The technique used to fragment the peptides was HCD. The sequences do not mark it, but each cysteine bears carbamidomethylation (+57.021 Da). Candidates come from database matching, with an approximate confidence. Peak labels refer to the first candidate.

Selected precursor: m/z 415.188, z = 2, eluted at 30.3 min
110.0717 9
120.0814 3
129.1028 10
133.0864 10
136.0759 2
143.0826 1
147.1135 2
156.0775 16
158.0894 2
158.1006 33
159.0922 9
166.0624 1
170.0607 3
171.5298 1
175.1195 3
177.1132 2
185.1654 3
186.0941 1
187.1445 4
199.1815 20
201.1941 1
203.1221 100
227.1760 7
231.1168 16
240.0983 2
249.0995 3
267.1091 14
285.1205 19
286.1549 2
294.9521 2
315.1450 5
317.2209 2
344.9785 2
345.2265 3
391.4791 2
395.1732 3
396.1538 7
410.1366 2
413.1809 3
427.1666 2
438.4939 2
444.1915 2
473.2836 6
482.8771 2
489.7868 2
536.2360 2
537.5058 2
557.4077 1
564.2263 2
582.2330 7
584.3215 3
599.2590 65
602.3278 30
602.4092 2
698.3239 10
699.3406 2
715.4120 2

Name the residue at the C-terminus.
Histidine, i.e. H.

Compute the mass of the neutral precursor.
Applying (m/z − 1.00728) × 2 yields 828.361 Da.

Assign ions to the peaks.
[(156.0775, "y1"), (285.1205, "y2"), (413.1809, "y3"), (599.2590, "y4"), (698.3239, "y5"), (231.1168, "b2"), (267.1091, "y2-H2O"), (395.1732, "y3-H2O"), (396.1538, "y3-NH3"), (582.2330, "y4-NH3"), (203.1221, "a2"), (286.1549, "int(VW)"), (315.1450, "int(WQ)"), (444.1915, "int(WQE)"), (110.0717, "imm(H)"), (159.0922, "imm(W)")]

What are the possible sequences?
MVWQEH 99%

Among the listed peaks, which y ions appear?
y1, y2, y3, y4 and y5.